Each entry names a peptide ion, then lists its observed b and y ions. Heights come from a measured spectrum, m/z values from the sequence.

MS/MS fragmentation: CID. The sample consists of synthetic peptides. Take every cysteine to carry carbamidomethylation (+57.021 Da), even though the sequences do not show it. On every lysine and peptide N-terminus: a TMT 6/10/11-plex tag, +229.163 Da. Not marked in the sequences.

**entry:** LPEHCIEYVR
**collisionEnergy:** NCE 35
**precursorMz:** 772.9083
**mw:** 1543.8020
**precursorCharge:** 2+
{343.25, 31} (b1); {420.21, 2} (y6++); {433.72, 6} (b5++); {437.25, 10} (y3);
{488.74, 6} (y7++); {490.27, 4} (b6++); {554.79, 17} (b7++); {566.29, 3} (y4);
{569.35, 12} (b3); {601.78, 9} (y9++); {636.32, 11} (b8++); {679.38, 4} (y5);
{685.85, 2} (b9++); {706.41, 5} (b4); {839.41, 9} (y6); {866.44, 3} (b5);
{976.47, 21} (y7); {979.52, 3} (b6); {1105.51, 2} (y8); {1108.57, 10} (b7);
{1202.56, 100} (y9); {1271.63, 2} (b8); {1370.70, 6} (b9)
$$$$

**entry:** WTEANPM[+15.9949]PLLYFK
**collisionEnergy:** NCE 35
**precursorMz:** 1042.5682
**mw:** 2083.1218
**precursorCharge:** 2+
{376.28, 11} (y1); {523.34, 22} (y2); {646.34, 44} (b3); {686.41, 44} (y3);
{717.38, 44} (b4); {799.49, 11} (y4); {831.42, 100} (b5); {1009.63, 33} (y6);
{1075.51, 11} (b7); {1253.72, 33} (y8); {1367.76, 11} (y9); {1438.80, 22} (y10)
$$$$

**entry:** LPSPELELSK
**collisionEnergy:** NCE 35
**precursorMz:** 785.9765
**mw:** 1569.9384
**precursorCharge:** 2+
{343.25, 42} (b1); {376.28, 12} (y1); {440.31, 2} (b2); {463.31, 17} (y2);
{522.81, 12} (y7++); {527.34, 18} (b3); {576.39, 22} (y3); {614.85, 50} (y9++);
{705.43, 17} (y4); {753.43, 9} (b5); {818.52, 19} (y5); {866.52, 4} (b6);
{947.56, 3} (y6); {995.56, 10} (b7); {1044.61, 35} (y7); {1108.65, 4} (b8);
{1131.65, 4} (y8); {1195.68, 3} (b9); {1228.70, 100} (y9)
$$$$

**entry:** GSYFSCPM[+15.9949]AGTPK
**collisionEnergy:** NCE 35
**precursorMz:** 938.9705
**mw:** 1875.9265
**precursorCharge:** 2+
{374.22, 5} (b2); {376.28, 18} (y1); {473.33, 100} (y2); {537.29, 17} (b3);
{574.38, 8} (y3); {631.40, 21} (y4); {684.36, 31} (b4); {702.43, 16} (y5);
{752.36, 2} (y11++); {771.39, 24} (b5); {849.47, 4} (y6); {931.42, 17} (b6);
{946.52, 17} (y7); {1028.47, 1} (b7); {1106.55, 13} (y8); {1175.51, 10} (b8);
{1193.59, 14} (y9); {1246.54, 13} (b9); {1303.56, 10} (b10); {1340.65, 44} (y10);
{1404.61, 55} (b11); {1501.67, 3} (b12); {1503.72, 2} (y11); {1590.75, 1} (y12)
$$$$

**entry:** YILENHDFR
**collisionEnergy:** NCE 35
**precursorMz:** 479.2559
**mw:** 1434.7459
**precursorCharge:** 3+
{175.12, 3} (y1); {287.64, 16} (y4++); {322.19, 100} (y2); {344.66, 17} (y5++);
{393.23, 5} (b1); {409.18, 3} (y6++); {437.21, 17} (y3); {465.73, 2} (y7++);
{500.28, 5} (b6++); {506.32, 20} (b2); {522.27, 3} (y8++); {557.79, 81} (b7++);
{574.27, 12} (y4); {619.40, 18} (b3); {631.32, 4} (b8++); {688.32, 10} (y5);
{748.44, 26} (b4); {817.36, 3} (y6); {862.49, 12} (b5)
$$$$

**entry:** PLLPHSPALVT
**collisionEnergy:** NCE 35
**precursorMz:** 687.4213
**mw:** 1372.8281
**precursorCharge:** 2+
{394.26, 1} (b5++); {437.77, 7} (b6++); {440.31, 2} (b2); {467.77, 2} (y9++);
{486.30, 2} (b7++); {500.31, 6} (y5); {521.82, 26} (b8++); {553.39, 11} (b3);
{578.36, 75} (b9++); {587.34, 3} (y6); {627.89, 100} (b10++); {787.50, 10} (b5);
{821.45, 4} (y8); {874.53, 19} (b6)
$$$$

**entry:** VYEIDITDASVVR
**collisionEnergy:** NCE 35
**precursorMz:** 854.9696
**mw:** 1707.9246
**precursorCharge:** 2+
{274.19, 1} (y2); {329.24, 19} (b1); {373.26, 1} (y3); {430.75, 2} (y8++);
{460.29, 3} (y4); {492.30, 12} (b2); {531.32, 100} (y5); {621.34, 40} (b3);
{646.35, 4} (y6); {734.43, 19} (b4); {747.40, 9} (y7); {849.46, 24} (b5);
{860.48, 22} (y8); {962.54, 12} (b6); {975.51, 17} (y9); {1063.59, 4} (b7);
{1088.59, 24} (y10); {1178.61, 60} (b8); {1217.64, 11} (y11); {1249.65, 4} (b9);
{1336.68, 3} (b10); {1380.70, 33} (y12); {1534.82, 6} (b12)
$$$$

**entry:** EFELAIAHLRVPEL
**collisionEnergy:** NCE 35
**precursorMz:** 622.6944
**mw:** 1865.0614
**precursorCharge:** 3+
{358.20, 20} (y3); {359.21, 6} (b1); {432.26, 36} (y7++); {457.27, 10} (y4);
{467.78, 18} (y8++); {506.28, 11} (b2); {524.32, 12} (y9++); {559.84, 9} (y10++);
{570.82, 33} (b8++); {616.38, 3} (y11++); {627.36, 3} (b9++); {635.32, 23} (b3);
{705.41, 55} (b10++); {726.45, 54} (y6); {748.41, 28} (b4); {754.94, 100} (b11++);
{803.47, 4} (b12++); {819.45, 72} (b5); {863.51, 60} (y7); {867.99, 36} (b13++);
{932.53, 19} (b6); {934.55, 34} (y8); {1003.57, 33} (b7); {1047.63, 5} (y9);
{1118.67, 1} (y10)
$$$$

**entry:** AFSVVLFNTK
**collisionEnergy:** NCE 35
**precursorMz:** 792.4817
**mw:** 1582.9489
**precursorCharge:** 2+
{301.21, 24} (b1); {376.28, 29} (y1); {448.28, 29} (b2); {477.32, 27} (y2);
{535.31, 55} (b3); {591.37, 55} (y3); {634.38, 78} (b4); {642.38, 2} (y9++);
{733.44, 100} (b5); {738.43, 94} (y4)
$$$$

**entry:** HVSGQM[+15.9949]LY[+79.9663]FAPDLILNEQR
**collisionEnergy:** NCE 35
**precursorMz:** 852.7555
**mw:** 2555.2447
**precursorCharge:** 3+
{303.18, 4} (y2); {367.23, 4} (b1); {369.71, 2} (b5++); {432.22, 2} (y3);
{443.23, 12} (b6++); {466.30, 2} (b2); {499.77, 11} (b7++); {500.77, 3} (y8++);
{546.26, 21} (y4); {549.30, 19} (y9++); {553.33, 4} (b3); {584.82, 7} (y10++);
{610.35, 3} (b4); {621.28, 83} (b8++); {658.35, 5} (y11++); {659.35, 31} (y5);
{694.82, 95} (b9++); {730.34, 83} (b10++); {738.41, 8} (b5); {772.43, 20} (y6);
{778.86, 11} (b11++); {779.87, 10} (y12++); {836.41, 29} (y13++); {885.45, 17} (b6);
{892.92, 26} (b13++); {909.93, 2} (y14++); {949.46, 35} (b14++); {973.96, 2} (y15++);
{998.53, 7} (b7); {1000.54, 8} (y8); {1002.47, 3} (y16++); {1006.00, 12} (b15++);
{1045.98, 2} (y17++); {1063.02, 7} (b16++); {1095.52, 3} (y18++); {1097.59, 100} (y9);
{1127.54, 9} (b17++); {1168.63, 15} (y10); {1191.57, 9} (b18++); {1241.56, 3} (b8);
{1315.70, 13} (y11); {1388.63, 3} (b9); {1459.66, 17} (b10)
$$$$

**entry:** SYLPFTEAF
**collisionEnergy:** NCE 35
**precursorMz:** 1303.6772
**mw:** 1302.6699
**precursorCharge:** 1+
{480.27, 32} (b2); {593.35, 100} (b3); {690.40, 4} (b4); {711.33, 17} (y6);
{824.42, 6} (y7); {837.47, 28} (b5); {938.52, 27} (b6); {987.48, 1} (y8);
{1067.56, 89} (b7); {1138.60, 79} (b8)
$$$$